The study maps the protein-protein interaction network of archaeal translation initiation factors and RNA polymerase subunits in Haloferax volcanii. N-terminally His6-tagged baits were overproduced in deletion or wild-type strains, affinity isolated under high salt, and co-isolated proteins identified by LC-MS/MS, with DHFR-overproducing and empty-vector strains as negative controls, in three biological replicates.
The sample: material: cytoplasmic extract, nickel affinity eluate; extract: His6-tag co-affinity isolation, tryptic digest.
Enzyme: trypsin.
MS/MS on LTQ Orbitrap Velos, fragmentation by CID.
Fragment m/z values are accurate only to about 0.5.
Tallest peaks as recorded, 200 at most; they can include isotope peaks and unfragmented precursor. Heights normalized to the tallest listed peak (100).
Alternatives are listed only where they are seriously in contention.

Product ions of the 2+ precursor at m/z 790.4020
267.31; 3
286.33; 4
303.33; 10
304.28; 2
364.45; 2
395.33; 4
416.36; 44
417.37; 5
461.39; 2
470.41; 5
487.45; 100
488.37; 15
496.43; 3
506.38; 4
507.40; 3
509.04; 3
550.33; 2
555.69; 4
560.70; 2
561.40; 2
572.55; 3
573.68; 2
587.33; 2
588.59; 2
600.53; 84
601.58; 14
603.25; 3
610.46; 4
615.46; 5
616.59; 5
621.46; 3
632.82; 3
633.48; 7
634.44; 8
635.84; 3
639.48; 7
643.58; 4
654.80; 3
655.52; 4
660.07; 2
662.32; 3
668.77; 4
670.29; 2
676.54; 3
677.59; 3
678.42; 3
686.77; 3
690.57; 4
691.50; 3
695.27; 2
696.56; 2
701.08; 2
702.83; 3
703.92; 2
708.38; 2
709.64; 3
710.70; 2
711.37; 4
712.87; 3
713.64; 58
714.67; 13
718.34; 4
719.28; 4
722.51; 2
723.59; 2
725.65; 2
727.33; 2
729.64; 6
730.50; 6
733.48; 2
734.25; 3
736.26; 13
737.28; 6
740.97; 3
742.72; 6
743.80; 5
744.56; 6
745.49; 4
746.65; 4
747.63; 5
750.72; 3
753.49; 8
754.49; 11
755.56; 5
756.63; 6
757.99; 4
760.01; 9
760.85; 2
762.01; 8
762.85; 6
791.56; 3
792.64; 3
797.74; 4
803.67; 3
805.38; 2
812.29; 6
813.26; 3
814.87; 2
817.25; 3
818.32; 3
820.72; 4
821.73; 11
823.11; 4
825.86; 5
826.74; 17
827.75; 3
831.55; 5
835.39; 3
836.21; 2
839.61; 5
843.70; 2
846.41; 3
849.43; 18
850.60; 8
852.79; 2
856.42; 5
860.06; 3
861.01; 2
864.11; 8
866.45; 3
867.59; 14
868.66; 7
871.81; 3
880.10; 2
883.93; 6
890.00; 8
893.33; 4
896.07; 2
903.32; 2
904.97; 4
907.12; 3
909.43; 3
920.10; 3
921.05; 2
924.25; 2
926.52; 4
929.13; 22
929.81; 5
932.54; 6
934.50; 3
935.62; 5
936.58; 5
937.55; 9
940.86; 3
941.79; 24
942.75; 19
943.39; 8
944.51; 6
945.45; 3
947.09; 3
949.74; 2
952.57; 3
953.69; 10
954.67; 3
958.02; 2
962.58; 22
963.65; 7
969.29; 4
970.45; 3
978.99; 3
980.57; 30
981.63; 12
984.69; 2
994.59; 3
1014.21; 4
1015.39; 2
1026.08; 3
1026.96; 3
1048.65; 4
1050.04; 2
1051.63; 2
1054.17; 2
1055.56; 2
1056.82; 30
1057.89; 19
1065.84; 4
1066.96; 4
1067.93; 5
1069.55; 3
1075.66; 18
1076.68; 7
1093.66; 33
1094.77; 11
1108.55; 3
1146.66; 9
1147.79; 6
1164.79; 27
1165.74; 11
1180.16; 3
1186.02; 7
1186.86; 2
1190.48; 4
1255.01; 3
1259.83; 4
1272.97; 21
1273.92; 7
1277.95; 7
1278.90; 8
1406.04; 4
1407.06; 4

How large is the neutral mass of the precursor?
Take the m/z, subtract 1.00728, multiply what remains by 2, and you get 1578.789 Da.

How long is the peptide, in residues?
Number of residues: 14.

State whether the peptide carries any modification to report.
No reportable modification.

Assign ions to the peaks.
{"303.33": "y2", "395.33": "b4", "416.36": "y3", "417.37": "y3 M+1", "487.45": "y4", "488.37": "y4 M+1", "506.38": "b5-H2O", "600.53": "y5", "601.58": "y5 M+1", "639.48": "b6", "713.64": "y6", "714.67": "y6 M+1", "754.49": "b7", "755.56": "b7 M+1", "826.74": "y7", "827.75": "y7 M+1", "849.43": "b8-H2O", "850.60": "b8-H2O M+1", "867.59": "b8", "868.66": "b8 M+1", "941.79": "y8", "962.58": "b9-H2O", "963.65": "b9-H2O M+1", "980.57": "b9", "981.63": "b9 M+1", "1056.82": "y9", "1057.89": "y9 M+1", "1075.66": "b10-H2O", "1076.68": "b10-H2O M+1", "1093.66": "b10", "1094.77": "b10 M+1", "1146.66": "b11-H2O", "1147.79": "b11-H2O M+1", "1164.79": "b11", "1165.74": "b11 M+1", "1259.83": "b12-H2O", "1272.97": "y11", "1273.92": "y11 M+1"}

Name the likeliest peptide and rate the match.
SGYSEDDLLLALQR
Match confidence: 99%
Competing matches: n/a